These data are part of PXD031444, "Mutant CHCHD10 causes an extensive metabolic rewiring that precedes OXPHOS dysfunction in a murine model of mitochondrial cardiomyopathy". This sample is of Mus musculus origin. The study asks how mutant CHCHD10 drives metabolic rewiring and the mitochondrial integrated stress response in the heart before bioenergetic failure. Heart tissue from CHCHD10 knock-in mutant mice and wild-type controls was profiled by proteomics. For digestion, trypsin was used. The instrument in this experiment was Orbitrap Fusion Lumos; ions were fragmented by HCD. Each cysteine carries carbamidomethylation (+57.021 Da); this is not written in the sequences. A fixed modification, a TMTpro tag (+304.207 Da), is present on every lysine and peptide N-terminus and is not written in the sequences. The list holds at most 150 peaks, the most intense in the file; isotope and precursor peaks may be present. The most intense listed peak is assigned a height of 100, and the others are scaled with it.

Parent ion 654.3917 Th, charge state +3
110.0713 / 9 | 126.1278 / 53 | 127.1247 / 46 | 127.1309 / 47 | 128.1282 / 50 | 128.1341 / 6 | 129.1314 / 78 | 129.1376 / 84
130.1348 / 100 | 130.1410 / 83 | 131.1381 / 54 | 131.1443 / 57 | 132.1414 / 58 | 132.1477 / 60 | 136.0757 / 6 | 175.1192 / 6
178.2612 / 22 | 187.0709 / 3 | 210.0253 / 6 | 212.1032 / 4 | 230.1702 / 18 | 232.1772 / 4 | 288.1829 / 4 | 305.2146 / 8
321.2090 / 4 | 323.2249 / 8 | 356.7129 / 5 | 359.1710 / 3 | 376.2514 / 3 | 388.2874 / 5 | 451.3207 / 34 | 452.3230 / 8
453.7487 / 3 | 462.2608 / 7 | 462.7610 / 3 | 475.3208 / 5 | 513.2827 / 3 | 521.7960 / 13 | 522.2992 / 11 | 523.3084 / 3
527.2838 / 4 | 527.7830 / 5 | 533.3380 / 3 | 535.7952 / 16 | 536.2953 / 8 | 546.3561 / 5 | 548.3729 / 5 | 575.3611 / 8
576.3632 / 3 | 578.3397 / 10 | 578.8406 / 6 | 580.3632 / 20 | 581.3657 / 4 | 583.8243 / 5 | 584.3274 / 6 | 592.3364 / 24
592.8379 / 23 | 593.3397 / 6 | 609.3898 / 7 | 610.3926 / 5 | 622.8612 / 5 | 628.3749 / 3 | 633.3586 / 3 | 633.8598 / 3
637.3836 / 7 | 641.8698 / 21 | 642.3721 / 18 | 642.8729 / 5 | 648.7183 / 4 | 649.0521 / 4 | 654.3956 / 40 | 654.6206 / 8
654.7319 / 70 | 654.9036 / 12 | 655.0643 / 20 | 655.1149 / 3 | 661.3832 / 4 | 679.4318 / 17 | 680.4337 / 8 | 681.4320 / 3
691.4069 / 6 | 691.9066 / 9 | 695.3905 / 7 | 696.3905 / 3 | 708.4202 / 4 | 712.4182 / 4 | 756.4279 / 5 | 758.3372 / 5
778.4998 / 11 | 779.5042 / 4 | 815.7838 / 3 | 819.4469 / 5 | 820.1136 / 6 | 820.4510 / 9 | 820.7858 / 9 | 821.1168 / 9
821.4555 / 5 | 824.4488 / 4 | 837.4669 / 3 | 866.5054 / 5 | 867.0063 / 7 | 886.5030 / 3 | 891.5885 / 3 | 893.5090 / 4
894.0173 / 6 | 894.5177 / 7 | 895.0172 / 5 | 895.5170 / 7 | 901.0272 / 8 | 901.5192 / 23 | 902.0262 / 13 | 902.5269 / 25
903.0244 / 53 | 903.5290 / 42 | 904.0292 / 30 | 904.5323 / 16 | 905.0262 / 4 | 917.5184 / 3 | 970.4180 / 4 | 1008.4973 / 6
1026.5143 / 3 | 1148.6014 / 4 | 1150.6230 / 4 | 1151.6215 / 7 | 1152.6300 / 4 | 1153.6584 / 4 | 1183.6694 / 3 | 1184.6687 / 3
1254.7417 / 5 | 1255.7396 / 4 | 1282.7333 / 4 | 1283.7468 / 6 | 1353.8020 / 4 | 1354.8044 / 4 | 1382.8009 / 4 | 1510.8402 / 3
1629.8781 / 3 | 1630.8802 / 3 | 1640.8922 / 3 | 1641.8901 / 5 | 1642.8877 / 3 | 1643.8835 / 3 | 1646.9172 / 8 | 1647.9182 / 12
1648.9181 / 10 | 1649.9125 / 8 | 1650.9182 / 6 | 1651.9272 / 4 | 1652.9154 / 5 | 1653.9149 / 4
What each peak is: y1 +K 451.3207, y2 +E 580.3632, y3 +V 679.4318, y4 +V 778.4998, y5 +L 891.5885, b2 +NR 575.3611, b2²⁺ 288.1829, b3 +H 712.4182, b3²⁺ 356.7129, b5²⁺ +PN 462.2608, b6²⁺ +F 535.7952, b7 +L 1183.6694, b7²⁺ 592.3364, b8 +V 1282.7333, b8²⁺ 641.8698, b9²⁺ +V 691.4069, b10 +E 1510.8402, b3-NH3 695.3905, b5-NH3²⁺ 453.7487, b6-NH3²⁺ 527.2838, b7-NH3²⁺ 583.8243, b8-NH3²⁺ 633.3586, a8 1254.7417, parent-NH3³⁺ 648.7183, parent³⁺ 654.3956, internal PNF 359.1710, immonium H 110.0713, tag ion 305.2146, reporter 126.1278, reporter 127.1247, reporter 127.1309, reporter 128.1282, reporter 128.1341, reporter 129.1314, reporter 129.1376, reporter 130.1348, reporter 130.1410, reporter 131.1381, reporter 131.1443, reporter 132.1414, reporter 132.1477, y1 13C 452.3230, b5²⁺ 13C 462.7610, b6²⁺ 13C 536.2953, b2 13C 576.3632, y2 13C 581.3657, b7-NH3²⁺ 13C 584.3274, b7²⁺ 13C 592.8379, b7²⁺ 13C2 593.3397, b8-NH3²⁺ 13C 633.8598, b8²⁺ 13C 642.3721, b8²⁺ 13C2 642.8729, parent-NH3³⁺ 13C 649.0521, parent³⁺ 13C 654.7319, parent³⁺ 13C2 655.0643, y3 13C 680.4337, y3 13C2 681.4320, b9²⁺ 13C 691.9066, b3-NH3 13C 696.3905, y4 13C 779.5042, b7 13C 1184.6687, a8 13C 1255.7396, b8 13C 1283.7468
Call: NRHPNFLVVEK (near certain, 99%)
Modified residues: only the fixed ones
Elemental formula: C77[13C]14H147N21[15N]4O22
Theoretical neutral mass: 1960.1504 Da
Precursor error: +1.5 ppm
Backbone bonds with an ion: 8 of 10
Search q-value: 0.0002
Taxon: Mus musculus
Precursor neutral mass: 1960.153 Da
Residues the ladder does not order: N1-R2, P4-N5